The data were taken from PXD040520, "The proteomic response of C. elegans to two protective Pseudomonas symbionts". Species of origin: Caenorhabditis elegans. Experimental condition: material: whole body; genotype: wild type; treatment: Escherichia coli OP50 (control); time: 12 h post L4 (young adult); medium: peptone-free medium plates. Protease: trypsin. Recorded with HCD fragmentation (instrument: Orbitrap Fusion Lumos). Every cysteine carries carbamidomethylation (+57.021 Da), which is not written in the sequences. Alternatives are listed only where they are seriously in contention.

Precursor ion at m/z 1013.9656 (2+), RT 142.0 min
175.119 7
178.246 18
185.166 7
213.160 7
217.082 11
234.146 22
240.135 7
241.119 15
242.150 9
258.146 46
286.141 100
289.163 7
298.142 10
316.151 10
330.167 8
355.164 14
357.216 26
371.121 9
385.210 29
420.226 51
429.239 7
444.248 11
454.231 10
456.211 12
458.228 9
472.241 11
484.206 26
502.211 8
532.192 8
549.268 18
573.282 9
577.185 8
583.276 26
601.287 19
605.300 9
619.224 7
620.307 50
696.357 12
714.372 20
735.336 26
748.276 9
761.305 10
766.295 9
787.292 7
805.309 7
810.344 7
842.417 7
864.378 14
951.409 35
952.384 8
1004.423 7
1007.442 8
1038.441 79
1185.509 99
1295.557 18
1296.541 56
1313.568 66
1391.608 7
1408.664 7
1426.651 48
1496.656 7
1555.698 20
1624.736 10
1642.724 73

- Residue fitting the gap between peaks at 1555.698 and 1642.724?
  It works out to 87.026, which fits serine (S) (residue mass 87.032).

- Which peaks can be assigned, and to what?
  [(234.146, "y2"), (420.226, "y3"), (549.268, "y4"), (620.307, "y5"), (735.336, "y6"), (864.378, "y7"), (951.409, "y8"), (1038.441, "y9"), (1185.509, "y10"), (1313.568, "y11"), (1426.651, "y12"), (1555.698, "y13"), (1642.724, "y14"), (286.141, "b3"), (385.210, "b4"), (472.241, "b5"), (601.287, "b6"), (714.372, "b7"), (1295.557, "y11-H2O"), (1296.541, "y11-NH3"), (454.231, "b5-H2O"), (583.276, "b6-H2O"), (696.357, "b7-H2O"), (258.146, "a3"), (357.216, "a4"), (444.248, "a5"), (185.166, "internal-LV-CO"), (213.160, "internal-LV"), (217.082, "internal-SE"), (242.150, "internal-IQ"), (298.142, "internal-VSE-H2O"), (316.151, "internal-VSE"), (330.167, "internal-SEI"), (429.239, "internal-LVSE"), (458.228, "internal-SEIQ")]

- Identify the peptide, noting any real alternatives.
  N[+0.9840]GLVSEIQFSSEDAEWSK (0.98)